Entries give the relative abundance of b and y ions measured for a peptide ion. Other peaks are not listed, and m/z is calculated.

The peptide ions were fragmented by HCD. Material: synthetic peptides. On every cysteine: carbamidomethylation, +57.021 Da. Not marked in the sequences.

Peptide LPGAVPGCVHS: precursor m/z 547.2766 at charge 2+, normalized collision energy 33
211.144 = 80 [b2+]
243.109 = 190 [y2+]
268.166 = 60 [b3+]
328.645 = 40 [y6++]
339.203 = 150 [b4+]
342.177 = 30 [y3+]
438.271 = 110 [b5+]
490.735 = 410 [y10++]
494.755 = 20 [b10++]
502.208 = 20 [y4+]
559.229 = 40 [y5+]
656.282 = 999 [y6+]
752.376 = 10 [b8+]
755.350 = 90 [y7+]
826.388 = 30 [y8+]
851.444 = 20 [b9+]
883.409 = 150 [y9+]
980.462 = 40 [y10+]

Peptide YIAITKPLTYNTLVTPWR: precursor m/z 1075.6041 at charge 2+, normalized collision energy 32
175.119 = 40 [y1+]
277.155 = 300 [b2+]
348.192 = 519 [b3+]
458.251 = 100 [y3+]
461.276 = 50 [b4+]
559.299 = 70 [y4+]
562.324 = 50 [b5+]
658.367 = 30 [y5+]
730.898 = 50 [y12++]
794.946 = 70 [y13++]
845.470 = 20 [y14++]
872.499 = 20 [y7+]
902.012 = 20 [y15++]
937.530 = 40 [y16++]
986.542 = 30 [y8+]
1149.605 = 60 [y9+]
1250.653 = 90 [y10+]
1363.737 = 40 [y11+]
1460.790 = 999 [y12+]
1588.885 = 110 [y13+]
1689.932 = 150 [y14+]
1874.053 = 20 [y16+]

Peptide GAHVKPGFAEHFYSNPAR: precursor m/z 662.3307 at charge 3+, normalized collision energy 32
175.119 = 203 [y1+]
266.125 = 999 [b3+]
343.209 = 116 [y3+]
365.193 = 348 [b4+]
457.252 = 58 [y4+]
493.288 = 72 [b5+]
496.241 = 246 [y8++]
497.759 = 43 [b10++]
544.284 = 275 [y5+]
566.288 = 217 [b11++]
596.281 = 58 [y10++]
639.823 = 174 [b12++]
698.326 = 58 [y12++]
707.347 = 637 [y6+]
746.852 = 956 [y13++]
810.900 = 536 [y14++]
854.416 = 695 [y7+]
860.434 = 116 [y15++]
865.468 = 43 [b9+]
991.474 = 261 [y8+]
994.510 = 159 [b10+]
1120.517 = 101 [y9+]
1191.554 = 87 [y10+]
1395.644 = 43 [y12+]
1492.697 = 58 [y13+]

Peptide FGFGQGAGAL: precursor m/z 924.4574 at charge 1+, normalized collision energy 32
132.102 = 99 [y1+]
203.139 = 121 [y2+]
205.097 = 999 [b2+]
260.160 = 187 [y3+]
352.166 = 637 [b3+]
388.219 = 274 [y5+]
409.187 = 494 [b4+]
516.278 = 263 [y6+]
537.246 = 692 [b5+]
573.299 = 209 [y7+]
594.267 = 209 [b6+]
665.304 = 373 [b7+]
720.367 = 154 [y8+]
722.326 = 187 [b8+]
777.389 = 66 [y9+]
793.363 = 329 [b9+]

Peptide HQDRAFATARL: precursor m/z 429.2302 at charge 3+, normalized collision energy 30
132.102 = 20 [y1+]
266.125 = 70 [b2+]
269.130 = 60 [b4++]
304.649 = 10 [b5++]
359.240 = 30 [y3+]
378.183 = 50 [b6++]
381.152 = 40 [b3+]
413.701 = 50 [b7++]
453.269 = 150 [y8++]
460.288 = 120 [y4+]
464.225 = 40 [b8++]
499.744 = 30 [b9++]
510.783 = 280 [y9++]
531.325 = 130 [y5+]
574.812 = 999 [y10++]
678.393 = 40 [y6+]
749.430 = 60 [y7+]

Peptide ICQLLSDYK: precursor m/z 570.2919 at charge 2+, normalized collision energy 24
147.113 = 50 [y1+]
274.122 = 649 [b2+]
310.176 = 300 [y2+]
402.181 = 220 [b3+]
425.203 = 50 [y3+]
512.235 = 280 [y4+]
513.750 = 539 [y8++]
515.265 = 160 [b4+]
625.319 = 340 [y5+]
628.349 = 60 [b5+]
738.403 = 340 [y6+]
830.408 = 60 [b7+]
866.462 = 999 [y7+]
1026.492 = 450 [y8+]

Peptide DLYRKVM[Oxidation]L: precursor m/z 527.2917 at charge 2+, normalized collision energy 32
132.102 = 166 [y1+]
229.118 = 433 [b2+]
279.137 = 699 [y2+]
378.206 = 100 [y3+]
388.227 = 500 [b6++]
392.182 = 33 [b3+]
413.236 = 733 [y6++]
461.744 = 466 [b7++]
469.778 = 866 [y7++]
506.301 = 133 [y4+]
548.283 = 233 [b4+]
662.402 = 200 [y5+]
676.378 = 999 [b5+]
775.446 = 932 [b6+]
825.465 = 566 [y6+]

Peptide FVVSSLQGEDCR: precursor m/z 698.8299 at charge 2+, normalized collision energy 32
175.119 = 70 [y1+]
247.144 = 999 [b2+]
335.150 = 649 [y2+]
346.213 = 120 [b3+]
382.653 = 20 [y6++]
433.245 = 30 [b4+]
439.195 = 10 [y7++]
450.177 = 100 [y3+]
520.277 = 10 [b5+]
579.219 = 40 [y4+]
636.241 = 509 [y5+]
764.299 = 350 [y6+]
877.383 = 220 [y7+]
964.415 = 310 [y8+]
1051.447 = 779 [y9+]
1150.516 = 579 [y10+]
1249.584 = 20 [y11+]

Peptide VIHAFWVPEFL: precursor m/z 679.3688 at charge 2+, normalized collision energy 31
132.102 = 110 [y1+]
213.160 = 40 [b2+]
279.170 = 859 [y2+]
350.219 = 170 [b3+]
377.705 = 10 [b6++]
408.213 = 40 [y3+]
421.256 = 280 [b4+]
475.766 = 50 [b8++]
505.266 = 869 [y4+]
568.324 = 330 [b5+]
604.334 = 50 [y5+]
613.821 = 10 [b10++]
754.404 = 549 [b6+]
853.472 = 999 [b7+]
950.525 = 20 [b8+]
1079.567 = 310 [b9+]
1226.636 = 20 [b10+]